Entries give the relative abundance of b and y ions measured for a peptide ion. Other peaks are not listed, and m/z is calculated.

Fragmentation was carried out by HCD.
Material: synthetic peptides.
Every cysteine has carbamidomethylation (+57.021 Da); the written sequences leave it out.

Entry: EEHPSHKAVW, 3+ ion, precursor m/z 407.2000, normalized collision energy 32
BEGIN PEAKS
205.097[100] y1
259.092[6] b2
364.198[5] y6++
396.151[30] b3
412.724[21] y7++
423.199[8] b7++
458.717[9] b8++
481.254[4] y8++
508.251[6] b9++
580.236[5] b5
640.357[15] y5
717.295[15] b6
727.389[8] y6
824.441[10] y7
END PEAKS

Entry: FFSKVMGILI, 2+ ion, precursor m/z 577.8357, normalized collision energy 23
BEGIN PEAKS
132.102[24] y1
245.186[47] y2
295.144[15] b2
455.746[17] b8++
512.288[13] b9++
740.380[7] b6
797.401[10] b7
860.527[36] y8
910.486[100] b8
1023.570[35] b9
END PEAKS

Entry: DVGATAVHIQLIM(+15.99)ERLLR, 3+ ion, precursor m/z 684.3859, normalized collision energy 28
BEGIN PEAKS
175.119[6] y1
215.103[22] b2
272.124[26] b3
288.203[22] y2
343.161[7] b4
444.209[2] b5
515.246[6] b6
594.350[9] y9++
650.892[8] y10++
719.422[30] y11++
751.373[2] b8
768.956[25] y12++
804.474[23] y13++
825.935[2] b15++
854.998[49] y14++
864.457[2] b9
882.477[3] b16++
890.517[12] y15++
919.027[100] y16++
END PEAKS

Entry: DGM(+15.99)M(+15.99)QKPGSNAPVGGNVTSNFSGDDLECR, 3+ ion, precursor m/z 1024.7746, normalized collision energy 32
BEGIN PEAKS
175.119[19] y1
320.091[33] b3
335.150[30] y2
464.192[13] y3
467.126[12] b4
575.237[15] b11++
577.276[39] y4
595.185[19] b5
692.303[41] y5
723.280[23] b6
787.340[10] b16++
807.330[12] y6
807.347[12] y14++
836.875[13] b17++
864.352[55] y7
864.368[55] y16++
951.384[94] y8
962.429[23] y18++
1098.452[45] y9
1133.497[7] b23++
1149.466[41] b11
1175.522[17] y23++
1212.495[37] y10
1299.527[55] y11
1345.588[17] b13
1400.575[100] y12
1402.609[15] b14
1499.643[16] y13
1727.729[16] y16
END PEAKS

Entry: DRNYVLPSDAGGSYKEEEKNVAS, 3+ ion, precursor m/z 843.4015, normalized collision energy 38
BEGIN PEAKS
106.050[2] y1
177.087[3] y2
272.135[5] b2
275.124[1] b4++
324.659[2] b5++
381.201[3] b6++
386.178[5] b3
429.727[1] b7++
518.293[2] y5
549.242[27] b4
623.297[1] b12++
647.336[5] y6
648.310[59] b5
761.394[100] b6
876.913[5] b16++
905.421[2] y8
941.434[4] b17++
945.479[7] b8
1005.956[3] b18++
1033.516[1] y9
1060.506[30] b9
1070.003[3] b19++
1131.543[4] b10
1188.564[4] b11
1245.586[3] b12
1332.618[2] b13
1495.681[1] b14
END PEAKS

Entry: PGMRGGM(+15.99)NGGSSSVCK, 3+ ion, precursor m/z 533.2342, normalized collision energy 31
BEGIN PEAKS
147.113[29] y1
155.081[13] b2
221.615[2] b4++
278.637[4] b6++
307.143[70] y2
334.158[3] y6++
352.154[32] b7++
391.179[4] y8++
406.212[13] y3
409.176[34] b8++
437.687[27] b9++
442.223[4] b4
448.201[3] y9++
466.197[13] b10++
493.244[23] y4
509.713[13] b11++
553.229[5] b12++
556.266[10] b6
578.740[13] y12++
580.276[42] y5
596.745[14] b13++
656.790[5] y13++
667.308[35] y6
703.301[24] b7
722.310[21] y14++
724.329[55] y7
750.821[100] y15++
781.351[39] y8
817.344[5] b8
895.394[9] y9
END PEAKS

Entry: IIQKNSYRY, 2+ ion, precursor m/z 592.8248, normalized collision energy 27
BEGIN PEAKS
182.081[3] y1
227.175[30] b2
338.182[4] y2
355.234[20] b3
415.711[7] y6++
479.741[58] y7++
483.329[3] b4
501.246[6] y3
502.288[13] b8++
536.283[53] y8++
588.278[15] y4
597.372[8] b5
702.321[73] y5
830.416[74] y6
958.474[100] y7
1071.558[5] y8
END PEAKS

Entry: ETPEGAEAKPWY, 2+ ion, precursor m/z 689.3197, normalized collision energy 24
BEGIN PEAKS
182.081[3] y1
231.098[4] b2
328.150[1] b3
368.160[1] y2
457.193[1] b4
461.227[1] y8++
465.213[8] y3
514.214[1] b5
525.748[1] y9++
574.275[100] y10++
585.251[1] b6
593.308[3] y4
624.798[2] y11++
664.345[3] y5
714.294[1] b7
785.331[1] b8
793.388[4] y6
864.425[2] y7
913.426[1] b9
921.446[7] y8
1010.479[1] b10
1050.489[2] y9
1147.542[5] y10
1196.558[1] b11
END PEAKS

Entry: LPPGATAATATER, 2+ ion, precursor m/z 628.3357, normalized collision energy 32
BEGIN PEAKS
175.119[3] y1
211.144[11] b2
304.162[1] y2
308.197[1] b3
365.218[1] b4
405.209[1] y3
436.255[1] b5
476.246[1] y4
523.267[17] y11++
537.303[1] b6
571.794[100] y12++
577.294[3] y5
608.340[1] b7
648.331[4] y6
679.377[1] b8
719.368[4] y7
780.425[1] b9
820.416[6] y8
891.453[3] y9
948.474[7] y10
1045.527[65] y11
1081.552[1] b12
1142.580[1] y12
END PEAKS

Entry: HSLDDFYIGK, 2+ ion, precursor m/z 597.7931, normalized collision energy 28
BEGIN PEAKS
147.113[21] y1
204.134[100] y2
225.098[53] b2
317.218[42] y3
338.182[6] b3
439.688[4] b7++
453.209[10] b4
480.282[11] y4
496.230[2] b8++
568.236[26] b5
627.350[21] y5
715.305[49] b6
742.377[11] y6
857.404[17] y7
878.368[75] b7
970.488[45] y8
991.452[36] b8
1048.473[10] b9
1057.520[74] y9
END PEAKS